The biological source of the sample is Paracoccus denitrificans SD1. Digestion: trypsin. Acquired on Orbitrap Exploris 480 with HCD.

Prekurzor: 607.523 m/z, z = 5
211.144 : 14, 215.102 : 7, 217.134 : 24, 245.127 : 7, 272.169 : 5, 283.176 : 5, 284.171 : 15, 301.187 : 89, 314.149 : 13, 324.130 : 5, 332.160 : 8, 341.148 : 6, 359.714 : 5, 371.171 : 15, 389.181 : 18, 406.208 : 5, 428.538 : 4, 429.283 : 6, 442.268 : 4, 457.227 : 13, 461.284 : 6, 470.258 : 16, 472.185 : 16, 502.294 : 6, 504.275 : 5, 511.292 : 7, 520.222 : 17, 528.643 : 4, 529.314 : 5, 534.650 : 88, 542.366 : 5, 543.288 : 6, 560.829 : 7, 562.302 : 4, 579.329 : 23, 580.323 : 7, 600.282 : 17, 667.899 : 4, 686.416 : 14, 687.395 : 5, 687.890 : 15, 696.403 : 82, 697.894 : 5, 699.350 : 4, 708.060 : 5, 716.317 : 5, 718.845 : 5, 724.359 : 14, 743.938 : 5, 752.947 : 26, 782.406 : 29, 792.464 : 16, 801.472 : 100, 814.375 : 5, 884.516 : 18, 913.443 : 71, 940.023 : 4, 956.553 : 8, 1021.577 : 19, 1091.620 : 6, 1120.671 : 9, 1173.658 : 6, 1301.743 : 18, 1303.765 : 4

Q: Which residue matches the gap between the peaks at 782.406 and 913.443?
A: It works out to 131.037, which fits methionine (M) (residue mass 131.040).

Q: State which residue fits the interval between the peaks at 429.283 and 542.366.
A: Delta = 113.083; match: leucine or isoleucine (L/I) (residue mass 113.084).

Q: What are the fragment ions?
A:
- 301.19: y3 +PGK
- 429.28: y4 +K
- 542.37: y5 +L
- 884.52: y8 +NVE
- 1021.58: y9 +H
- 511.29: y9++
- 560.83: y10++ +V
- 667.90: y12++ +TI
- 696.40: y13++ +G
- 752.95: y14++ +I
- 502.29: y14+++
- 801.47: y15++ +P
- 534.65: y15+++
- 215.10: b2 +VD
- 442.27: b4 +VK
- 782.41: b8
- 913.44: b9 +M
- 457.23: b9++
- 283.18: y3-H2O
- 687.40: y13-H2O++
- 687.89: y13-NH3++
- 743.94: y14-H2O++
- 792.46: y15-H2O++
- 211.14: internal PI
- 217.13: internal PF-CO
- 245.13: internal PF
- 314.15: internal PFS-H2O
- 332.16: internal PFS
- 341.15: internal PGN(+0.98)A
- 389.18: internal PFSG
- 472.19: internal PGN(+0.98)AM
- 520.22: internal PFSGM

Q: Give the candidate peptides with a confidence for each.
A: VDVKPGN(+0.98)AMPFSGMPIGTIVHNVELKPGK (95%)

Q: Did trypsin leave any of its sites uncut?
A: It has none.

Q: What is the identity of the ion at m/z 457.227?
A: At m/z 457.227: b9++, corresponding to the first 9 residues (VDVKPGNAM), charge 2+.